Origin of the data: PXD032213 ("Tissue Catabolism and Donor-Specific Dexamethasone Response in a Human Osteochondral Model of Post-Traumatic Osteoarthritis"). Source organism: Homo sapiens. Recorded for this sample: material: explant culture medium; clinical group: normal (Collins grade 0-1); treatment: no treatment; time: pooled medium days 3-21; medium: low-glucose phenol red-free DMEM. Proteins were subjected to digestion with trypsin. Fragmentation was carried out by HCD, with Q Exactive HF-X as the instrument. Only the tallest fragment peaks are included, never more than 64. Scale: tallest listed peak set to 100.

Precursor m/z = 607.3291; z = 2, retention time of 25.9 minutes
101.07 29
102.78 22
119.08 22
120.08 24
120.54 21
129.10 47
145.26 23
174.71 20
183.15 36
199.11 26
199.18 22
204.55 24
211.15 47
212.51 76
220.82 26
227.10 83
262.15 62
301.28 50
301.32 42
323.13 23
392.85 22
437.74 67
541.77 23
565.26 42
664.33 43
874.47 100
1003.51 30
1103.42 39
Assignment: LPEPIVSTDSR
Estimated probability: 0.70
Other contenders: IPEPLVSTDSR, probability 0.25
Leucine and isoleucine cannot be told apart here.
Fragment annotation for the first candidate:
m/z 262.15: y2
m/z 565.26: y5
m/z 664.33: y6
m/z 874.47: y8
m/z 437.74: y8++
m/z 1003.51: y9
m/z 211.15: b2
m/z 183.15: a2
m/z 199.11: int. PE-CO
m/z 227.10: int. PE